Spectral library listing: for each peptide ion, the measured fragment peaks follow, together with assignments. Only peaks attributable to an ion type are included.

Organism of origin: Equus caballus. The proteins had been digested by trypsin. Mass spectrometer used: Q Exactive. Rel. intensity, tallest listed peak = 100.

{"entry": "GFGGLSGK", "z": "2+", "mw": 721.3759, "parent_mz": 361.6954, "ions": [[518.2939, 38, "y6"], [500.2846, 3, "y6-H2O"], [461.2718, 5, "y5"], [404.2502, 4, "y4"], [315.1666, 3, "int GGLS"], [291.1664, 32, "y3"], [273.1562, 3, "y3-H2O"], [228.1347, 6, "int GGL"], [205.0975, 9, "b2"], [204.1345, 22, "y2"], [201.1238, 3, "int LS"], [187.1078, 2, "y2-NH3"], [186.1239, 8, "y2-H2O"], [183.1133, 2, "int LS-H2O"], [177.1024, 100, "a2"], [171.1129, 2, "int GL"], [147.1129, 16, "y1"], [143.1181, 2, "int GL-CO"], [130.0865, 12, "y1-NH3"]]}
P(correct): 99%